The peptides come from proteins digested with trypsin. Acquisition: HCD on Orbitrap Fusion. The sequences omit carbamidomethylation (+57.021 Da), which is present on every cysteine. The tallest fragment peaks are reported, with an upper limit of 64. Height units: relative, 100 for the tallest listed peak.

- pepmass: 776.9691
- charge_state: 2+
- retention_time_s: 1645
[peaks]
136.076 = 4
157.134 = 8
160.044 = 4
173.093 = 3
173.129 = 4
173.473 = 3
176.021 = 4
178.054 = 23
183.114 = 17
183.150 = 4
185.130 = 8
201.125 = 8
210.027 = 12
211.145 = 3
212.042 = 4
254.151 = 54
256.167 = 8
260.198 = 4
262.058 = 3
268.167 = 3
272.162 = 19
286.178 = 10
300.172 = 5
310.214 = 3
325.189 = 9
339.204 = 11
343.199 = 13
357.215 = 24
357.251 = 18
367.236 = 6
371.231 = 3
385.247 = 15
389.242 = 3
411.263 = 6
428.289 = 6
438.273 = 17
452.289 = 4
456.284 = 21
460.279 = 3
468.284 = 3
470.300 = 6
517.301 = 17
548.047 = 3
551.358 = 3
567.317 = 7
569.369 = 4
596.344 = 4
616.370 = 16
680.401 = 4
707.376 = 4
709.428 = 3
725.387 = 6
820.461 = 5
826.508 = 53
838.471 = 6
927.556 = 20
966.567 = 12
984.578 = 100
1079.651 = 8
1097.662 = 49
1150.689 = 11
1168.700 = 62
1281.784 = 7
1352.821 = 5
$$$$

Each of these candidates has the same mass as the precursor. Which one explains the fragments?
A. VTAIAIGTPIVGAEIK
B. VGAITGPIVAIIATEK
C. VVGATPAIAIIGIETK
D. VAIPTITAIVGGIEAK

VTAIAIGTPIVGAEIK, labeled A.

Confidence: firm
Fragment matches: {"157.134": "internal AI-CO", "173.093": "internal TA", "173.129": "a2+", "183.114": "b2-H2O+", "183.150": "internal PI-CO", "185.130": "internal AI", "201.125": "b2+", "211.145": "internal PI", "254.151": "b3-H2O+", "256.167": "internal AIA", "260.198": "y2+", "268.167": "internal TAI-H2O", "272.162": "b3+", "286.178": "internal TAI", "310.214": "internal PIV", "343.199": "internal AIGT", "357.215": "internal TAIA", "357.251": "a4+", "367.236": "b4-H2O+", "371.231": "y3-H2O+", "385.247": "b4+", "389.242": "y3+", "411.263": "internal TPIV", "428.289": "a5+", "438.273": "b5-H2O+", "456.284": "b5+", "460.279": "y4+", "517.301": "y5+", "551.358": "b6-H2O+", "567.317": "internal PIVGAE", "569.369": "b6+", "616.370": "y6+", "709.428": "b8-H2O+", "826.508": "y8+", "927.556": "y9+", "966.567": "y10-H2O+", "984.578": "y10+", "1079.651": "y11-H2O+", "1097.662": "y11+", "1150.689": "y12-H2O+", "1168.700": "y12+", "1281.784": "y13+", "1352.821": "y14+"}